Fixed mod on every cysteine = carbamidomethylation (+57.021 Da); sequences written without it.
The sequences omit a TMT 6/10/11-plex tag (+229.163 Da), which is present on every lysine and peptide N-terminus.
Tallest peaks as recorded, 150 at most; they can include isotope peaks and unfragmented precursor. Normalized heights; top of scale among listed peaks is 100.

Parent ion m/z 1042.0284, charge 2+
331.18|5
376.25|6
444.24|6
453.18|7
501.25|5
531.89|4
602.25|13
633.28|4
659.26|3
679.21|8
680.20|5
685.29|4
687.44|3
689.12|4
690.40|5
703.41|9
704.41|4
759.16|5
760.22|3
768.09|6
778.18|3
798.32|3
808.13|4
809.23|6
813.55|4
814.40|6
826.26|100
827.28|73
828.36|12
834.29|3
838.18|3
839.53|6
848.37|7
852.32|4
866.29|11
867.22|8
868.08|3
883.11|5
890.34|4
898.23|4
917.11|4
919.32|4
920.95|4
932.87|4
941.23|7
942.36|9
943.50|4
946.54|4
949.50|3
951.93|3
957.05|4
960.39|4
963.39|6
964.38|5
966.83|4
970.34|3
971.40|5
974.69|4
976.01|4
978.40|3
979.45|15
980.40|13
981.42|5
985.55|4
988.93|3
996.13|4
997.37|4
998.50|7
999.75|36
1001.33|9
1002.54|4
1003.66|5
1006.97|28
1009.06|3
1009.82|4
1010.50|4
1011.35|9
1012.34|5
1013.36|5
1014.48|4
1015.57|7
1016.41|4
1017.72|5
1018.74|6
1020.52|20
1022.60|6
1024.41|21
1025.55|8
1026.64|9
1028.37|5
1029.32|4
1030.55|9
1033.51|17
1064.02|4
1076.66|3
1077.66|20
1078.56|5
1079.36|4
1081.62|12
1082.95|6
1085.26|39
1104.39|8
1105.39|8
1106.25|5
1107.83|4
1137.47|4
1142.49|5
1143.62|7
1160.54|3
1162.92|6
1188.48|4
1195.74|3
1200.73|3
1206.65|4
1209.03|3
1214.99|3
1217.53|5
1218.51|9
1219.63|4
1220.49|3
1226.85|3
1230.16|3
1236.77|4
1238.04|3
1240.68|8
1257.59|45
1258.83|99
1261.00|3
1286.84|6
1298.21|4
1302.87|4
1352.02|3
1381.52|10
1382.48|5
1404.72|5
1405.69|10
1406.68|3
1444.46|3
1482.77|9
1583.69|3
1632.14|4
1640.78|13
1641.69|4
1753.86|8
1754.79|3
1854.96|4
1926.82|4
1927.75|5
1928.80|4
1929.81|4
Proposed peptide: TLGTTYIYDFPEMFR
ID confidence: firm, 99%
Monoisotopic mass: 2082.0335 Da
Mass error: +4.2 ppm
Bond coverage: 11 of 14
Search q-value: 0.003
Protein: Acetyl-CoA carboxylase 2 (ACACB, O00763)
Protein positions: 1711-1725
Taxon: Homo sapiens
Termini: one end was not made by the enzyme
Stretches of unproven order: P11-E12, M13-R15
Peak identities: 331.18 [b1]; 444.24 [b2]; 453.18 [y3]; 501.25 [b3]; 602.25 [b4]; 679.21 [y5]; 685.29 [b5-H2O]; 703.41 [b5]; 704.41 [b5 isotope]; 809.23 [y6-NH3]; 826.26 [y6]; 848.37 [b6-H2O]; 866.29 [b6]; 941.23 [y7]; 979.45 [b7]; 1104.39 [y8]; 1142.49 [b8]; 1217.53 [y9]; 1257.59 [b9]; 1404.72 [b10]

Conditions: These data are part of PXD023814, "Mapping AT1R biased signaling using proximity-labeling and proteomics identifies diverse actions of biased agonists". Sample source (organism): Homo sapiens. Protein cleavage by trypsin. Which fragmentation method? CID. Fragment m/z values are accurate only to about 0.5.